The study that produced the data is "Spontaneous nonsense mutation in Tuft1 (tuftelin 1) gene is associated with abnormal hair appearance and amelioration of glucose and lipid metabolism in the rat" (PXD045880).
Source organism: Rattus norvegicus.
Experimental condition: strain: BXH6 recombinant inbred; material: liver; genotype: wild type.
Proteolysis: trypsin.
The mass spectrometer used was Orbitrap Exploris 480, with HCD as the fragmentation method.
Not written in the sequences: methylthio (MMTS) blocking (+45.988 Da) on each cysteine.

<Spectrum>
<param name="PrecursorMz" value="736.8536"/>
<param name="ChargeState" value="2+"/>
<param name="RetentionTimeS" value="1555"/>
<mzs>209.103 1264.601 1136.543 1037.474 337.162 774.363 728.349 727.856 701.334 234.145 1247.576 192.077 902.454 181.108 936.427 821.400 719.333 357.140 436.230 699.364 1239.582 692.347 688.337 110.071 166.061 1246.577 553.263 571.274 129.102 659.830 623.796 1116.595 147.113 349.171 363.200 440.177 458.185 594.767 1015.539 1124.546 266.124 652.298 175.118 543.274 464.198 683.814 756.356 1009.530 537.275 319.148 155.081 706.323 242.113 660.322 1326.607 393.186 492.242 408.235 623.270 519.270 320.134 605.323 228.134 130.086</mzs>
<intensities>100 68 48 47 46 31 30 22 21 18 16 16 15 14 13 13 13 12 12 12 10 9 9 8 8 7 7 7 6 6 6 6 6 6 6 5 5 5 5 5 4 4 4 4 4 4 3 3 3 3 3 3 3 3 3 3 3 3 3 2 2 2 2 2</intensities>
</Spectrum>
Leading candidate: AHQVTDESLESTR
Reliability: 99%
Alternatives: none close
Formula: C59H97N19O25
Calculated mass: 1471.6903 Da
Bonds covered: 10 of 12
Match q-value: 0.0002
Residues whose order the peaks leave open: E7-S8, S11-T12
What each peak is: immonium H (110.07) | y1+ (175.12) | a2+ (181.11) | b2+ (209.10) | int. QV (228.13) | int. HQ (266.12) | b3-H2O+ (319.15) | b3-NH3+ (320.13) | b3+ (337.16) | y3+ (363.20) | a4+ (408.24) | b4+ (436.23) | y4+ (492.24) | b5-H2O+ (519.27) | b5+ (537.28) | y5+ (605.32) | y11-H2O++ (623.80) | y12++ (701.33) | y7+ (821.40) | y8+ (936.43) | y9+ (1037.47) | y10+ (1136.54) | y11-NH3+ (1247.58) | y11+ (1264.60)